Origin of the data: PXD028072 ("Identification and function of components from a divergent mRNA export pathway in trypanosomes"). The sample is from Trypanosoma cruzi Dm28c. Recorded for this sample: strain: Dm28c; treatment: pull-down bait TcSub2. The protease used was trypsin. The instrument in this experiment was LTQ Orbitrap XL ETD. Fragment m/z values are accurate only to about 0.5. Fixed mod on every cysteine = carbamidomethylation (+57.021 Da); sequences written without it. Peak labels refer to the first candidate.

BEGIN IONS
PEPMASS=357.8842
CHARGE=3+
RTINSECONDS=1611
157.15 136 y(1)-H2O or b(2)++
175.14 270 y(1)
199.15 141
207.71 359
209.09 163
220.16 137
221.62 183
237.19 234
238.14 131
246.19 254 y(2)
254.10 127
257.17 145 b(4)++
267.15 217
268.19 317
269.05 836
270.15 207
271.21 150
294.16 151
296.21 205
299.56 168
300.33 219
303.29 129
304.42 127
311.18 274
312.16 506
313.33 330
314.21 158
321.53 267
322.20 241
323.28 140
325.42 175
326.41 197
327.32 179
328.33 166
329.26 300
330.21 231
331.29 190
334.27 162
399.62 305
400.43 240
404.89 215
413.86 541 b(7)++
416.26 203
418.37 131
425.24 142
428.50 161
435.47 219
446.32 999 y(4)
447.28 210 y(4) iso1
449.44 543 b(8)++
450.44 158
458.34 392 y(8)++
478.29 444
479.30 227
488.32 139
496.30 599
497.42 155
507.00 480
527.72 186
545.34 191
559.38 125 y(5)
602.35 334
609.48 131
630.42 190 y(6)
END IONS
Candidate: RREALSLAR
ID confidence: 99%
PTMs: none; Elemental formula: C44H82N18O13; Theoretical neutral mass: 1070.6309 Da; Precursor mass error: -0.1 ppm; From protein: Uncharacterized protein (C4B63_20g45, A0A2V2VKB0); Species: Trypanosoma cruzi; Observed mass: 1070.631 Da